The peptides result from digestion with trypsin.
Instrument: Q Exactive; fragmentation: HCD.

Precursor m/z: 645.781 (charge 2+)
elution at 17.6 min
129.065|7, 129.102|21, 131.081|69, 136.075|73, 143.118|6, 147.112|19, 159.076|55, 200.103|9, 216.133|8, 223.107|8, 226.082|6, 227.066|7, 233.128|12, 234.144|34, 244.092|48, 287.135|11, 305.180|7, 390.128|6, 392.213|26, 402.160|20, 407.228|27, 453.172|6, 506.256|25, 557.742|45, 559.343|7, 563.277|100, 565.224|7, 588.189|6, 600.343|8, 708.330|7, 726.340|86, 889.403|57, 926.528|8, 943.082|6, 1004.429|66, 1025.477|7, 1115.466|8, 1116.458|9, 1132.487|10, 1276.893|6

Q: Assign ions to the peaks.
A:
m/z 563.277: y6
m/z 726.340: y7
m/z 136.075: imm(Y)
m/z 131.081: a2
m/z 1004.429: y9
m/z 889.403: y8
m/z 159.076: b2
m/z 244.092: internal-QD
m/z 557.742: y10-H2O²⁺
m/z 234.144: y2
m/z 392.213: y4
m/z 506.256: y5
m/z 129.102: y1-H2O
m/z 402.160: b4
m/z 147.112: y1
m/z 287.135: b3
m/z 1132.487: y10
m/z 200.103: internal-AQ
m/z 216.133: y2-H2O
m/z 1115.466: y10-NH3
m/z 565.224: b5
m/z 305.180: y3
m/z 708.330: y7-H2O

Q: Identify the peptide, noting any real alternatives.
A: SAQDYYGNSASK 99%

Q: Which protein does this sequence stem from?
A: Lipid-anchored protein YDL012C (YDL012C, Q12489), residues 2 to 13.